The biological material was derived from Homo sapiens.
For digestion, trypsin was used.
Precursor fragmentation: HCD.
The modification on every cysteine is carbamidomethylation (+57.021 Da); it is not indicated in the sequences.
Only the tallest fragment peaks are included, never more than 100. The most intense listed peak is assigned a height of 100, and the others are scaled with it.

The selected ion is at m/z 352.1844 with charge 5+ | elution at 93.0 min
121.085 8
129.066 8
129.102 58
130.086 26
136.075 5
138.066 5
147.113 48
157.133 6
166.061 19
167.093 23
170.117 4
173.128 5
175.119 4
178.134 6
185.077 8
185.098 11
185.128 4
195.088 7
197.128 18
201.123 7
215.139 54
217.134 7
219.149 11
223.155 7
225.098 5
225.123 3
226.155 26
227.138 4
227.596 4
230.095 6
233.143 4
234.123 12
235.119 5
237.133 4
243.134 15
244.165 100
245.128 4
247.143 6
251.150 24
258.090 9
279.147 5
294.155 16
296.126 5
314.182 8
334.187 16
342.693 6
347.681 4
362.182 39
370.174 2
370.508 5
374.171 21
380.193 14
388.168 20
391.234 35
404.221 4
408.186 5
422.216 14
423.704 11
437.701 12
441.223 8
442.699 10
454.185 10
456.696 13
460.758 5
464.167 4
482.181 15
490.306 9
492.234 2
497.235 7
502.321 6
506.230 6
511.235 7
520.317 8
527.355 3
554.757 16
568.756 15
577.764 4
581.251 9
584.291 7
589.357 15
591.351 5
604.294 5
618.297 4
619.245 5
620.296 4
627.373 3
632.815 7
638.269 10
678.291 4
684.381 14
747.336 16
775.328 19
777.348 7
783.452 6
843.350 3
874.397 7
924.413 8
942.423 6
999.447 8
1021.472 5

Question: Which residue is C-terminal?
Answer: K (lysine).

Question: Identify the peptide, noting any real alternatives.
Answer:
1. LEIHPCSHVGHVFPK: 99%

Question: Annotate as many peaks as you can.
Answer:
mz,ion
129.102,y1-H2O
130.086,y1-NH3
147.113,y1
215.139,a2
225.123,b2-H2O
226.155,y2-H2O
227.138,y2-NH3
243.134,b2
244.165,y2
247.143,b4++
294.155,internal HVG
314.182,y5++
342.693,y6++
362.182,internal EIH-H2O
380.193,internal EIH
391.234,y3
422.216,y11+++
441.223,internal GHVF
460.758,y8++
482.181,internal HPCS
490.306,y4
581.251,internal PCSHV
584.291,y10++
632.815,y11++
638.269,internal PCSHVG
684.381,y6
783.452,y7

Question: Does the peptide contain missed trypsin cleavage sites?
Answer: Zero.